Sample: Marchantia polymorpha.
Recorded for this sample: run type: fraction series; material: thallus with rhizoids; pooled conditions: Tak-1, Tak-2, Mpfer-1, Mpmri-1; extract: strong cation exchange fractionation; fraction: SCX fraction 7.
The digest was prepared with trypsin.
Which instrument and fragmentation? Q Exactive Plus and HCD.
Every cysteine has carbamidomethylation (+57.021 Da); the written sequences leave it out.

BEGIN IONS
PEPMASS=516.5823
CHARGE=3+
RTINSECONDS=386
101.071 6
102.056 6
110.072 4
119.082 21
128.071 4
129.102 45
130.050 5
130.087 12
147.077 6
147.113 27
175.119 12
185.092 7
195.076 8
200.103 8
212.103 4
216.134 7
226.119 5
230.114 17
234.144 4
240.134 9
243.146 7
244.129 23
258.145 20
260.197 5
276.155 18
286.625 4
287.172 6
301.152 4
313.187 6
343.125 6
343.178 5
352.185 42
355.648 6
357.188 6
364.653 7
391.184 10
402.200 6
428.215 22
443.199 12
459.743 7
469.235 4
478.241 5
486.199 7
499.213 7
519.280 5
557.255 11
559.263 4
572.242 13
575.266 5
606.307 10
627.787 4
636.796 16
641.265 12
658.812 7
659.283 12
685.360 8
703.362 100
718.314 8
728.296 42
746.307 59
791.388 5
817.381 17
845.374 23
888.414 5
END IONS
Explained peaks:
102.06 → Imm-E
129.10 → y1-H2O
130.09 → y1-NH3
147.11 → y1
185.09 → int PS
216.13 → int SK
244.13 → int KD
258.15 → y2-H2O
276.16 → y2
286.63 → b5++
313.19 → int PSK
343.18 → y6-H2O++
352.19 → y6++
364.65 → b7-H2O++
391.18 → y3
428.22 → int PSKD
443.20 → b4
519.28 → y4
557.26 → int PSKDE
572.24 → b5
606.31 → y5
627.79 → b12-H2O++
636.80 → b12++
641.27 → b6-H2O
703.36 → y6
718.31 → a7
728.30 → b7-H2O
746.31 → b7
817.38 → a8
845.37 → b8
Peptide: RNGDESSVPSKDEK [99%]
Molecular formula: C61H102N20O27 | Theoretical neutral mass: 1546.7223 Da | Error: +1.8 ppm | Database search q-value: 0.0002 | Residues the ladder does not order: R1-D4